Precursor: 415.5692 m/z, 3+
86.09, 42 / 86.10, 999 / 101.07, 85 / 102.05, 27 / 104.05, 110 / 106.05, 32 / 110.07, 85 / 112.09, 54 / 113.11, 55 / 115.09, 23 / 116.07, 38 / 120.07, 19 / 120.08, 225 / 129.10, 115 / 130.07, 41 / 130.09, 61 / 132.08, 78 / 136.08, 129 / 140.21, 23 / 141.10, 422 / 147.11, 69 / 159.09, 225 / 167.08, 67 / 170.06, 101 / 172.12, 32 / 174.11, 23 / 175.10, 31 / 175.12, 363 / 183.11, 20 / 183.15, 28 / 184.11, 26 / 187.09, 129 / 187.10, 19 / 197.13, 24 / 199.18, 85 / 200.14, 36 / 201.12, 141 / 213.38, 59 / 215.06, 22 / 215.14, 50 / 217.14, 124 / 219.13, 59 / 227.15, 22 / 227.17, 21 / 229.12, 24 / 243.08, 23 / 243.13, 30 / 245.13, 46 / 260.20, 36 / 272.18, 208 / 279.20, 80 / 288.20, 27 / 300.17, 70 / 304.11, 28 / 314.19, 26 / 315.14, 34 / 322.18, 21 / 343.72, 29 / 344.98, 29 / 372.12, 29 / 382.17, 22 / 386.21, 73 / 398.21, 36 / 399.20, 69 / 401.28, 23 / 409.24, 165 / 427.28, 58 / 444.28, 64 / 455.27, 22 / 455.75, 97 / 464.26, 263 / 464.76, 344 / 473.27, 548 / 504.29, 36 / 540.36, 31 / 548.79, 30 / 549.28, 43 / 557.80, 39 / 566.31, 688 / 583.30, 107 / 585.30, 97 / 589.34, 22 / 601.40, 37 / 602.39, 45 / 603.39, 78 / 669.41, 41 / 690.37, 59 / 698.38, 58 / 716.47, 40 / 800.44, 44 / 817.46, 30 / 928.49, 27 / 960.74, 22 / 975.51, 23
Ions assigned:
- 86.10: L/I immonium
- 101.07: Q immonium
- 102.05: E immonium
- 104.05: M immonium
- 112.09: R-17 immonium
- 159.09: W immonium
- 175.12: y1
- 199.18: internal LL-28
- 215.14: internal EL-28
- 227.17: internal LL
- 243.13: internal EL
- 272.18: a2
- 279.20: y4^2+
- 300.17: b2
- 314.19: y2-17
- 315.14: internal WQ
- 343.72: y5^2+
- 409.24: y6^2+
- 427.28: y3-17
- 464.26: y7-18^2+
- 464.76: y7-17^2+
- 473.27: y7^2+
- 540.36: y4-17
- 557.80: y8-17^2+
- 566.31: y8^2+
- 669.41: y5-17
- 800.44: y6-17
- 817.46: y6
Call: LWQMELLRR, probability 99%
PTMs: none
Observed mass: 1243.686 Da

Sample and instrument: Source species: Maribacter sp. MAR_2009_72. Recorded for this sample: strain: MAR_2009_72 (DSM 29384); material: cells; medium: HaHa_100V with 0.3 g/L casamino acids; treatment: galactose; dose: 2 g/L; time: harvest at OD600 0.25. Proteins were proteolysed with trypsin. MS/MS on Q Exactive HF, fragmentation by HCD.